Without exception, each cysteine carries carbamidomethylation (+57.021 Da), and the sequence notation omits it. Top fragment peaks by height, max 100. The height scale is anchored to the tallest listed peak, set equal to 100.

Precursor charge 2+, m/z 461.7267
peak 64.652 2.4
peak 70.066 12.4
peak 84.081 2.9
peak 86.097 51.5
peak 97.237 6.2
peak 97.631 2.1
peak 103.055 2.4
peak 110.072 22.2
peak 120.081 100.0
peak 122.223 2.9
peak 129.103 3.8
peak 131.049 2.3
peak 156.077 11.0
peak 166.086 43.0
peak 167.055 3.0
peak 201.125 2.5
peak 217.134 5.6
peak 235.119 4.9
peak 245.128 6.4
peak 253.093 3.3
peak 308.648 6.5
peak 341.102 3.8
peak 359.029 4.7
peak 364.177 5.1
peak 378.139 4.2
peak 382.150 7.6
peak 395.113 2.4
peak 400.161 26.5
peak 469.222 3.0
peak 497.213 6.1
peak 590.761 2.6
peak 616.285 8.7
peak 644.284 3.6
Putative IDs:
#1 FDHPFIF - 90%
Modifications: none; Molecular formula: C48H59N9O10; Monoisotopic mass: 921.4385 Da; Bonds covered: 4 of 6
Labelled peaks: 70.07 (immonium P), 86.10 (immonium L/I), 110.07 (immonium H), 120.08 (immonium F), 166.09 (y1), 217.13 (internal-PF-CO), 235.12 (internal-HP), 245.13 (internal-PF), 253.09 (internal-DH), 382.15 (b3-H2O), 400.16 (b3), 469.22 (a4), 497.21 (b4), 616.29 (a5), 644.28 (b5)

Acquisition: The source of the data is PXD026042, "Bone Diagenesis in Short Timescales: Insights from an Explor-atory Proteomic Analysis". Taxonomy: Rattus rattus. The sample: material: limb bone; extract: acid-insoluble guanidine hydrochloride extract. Proteins were subjected to digestion with trypsin. Instrument used: Q Exactive HF.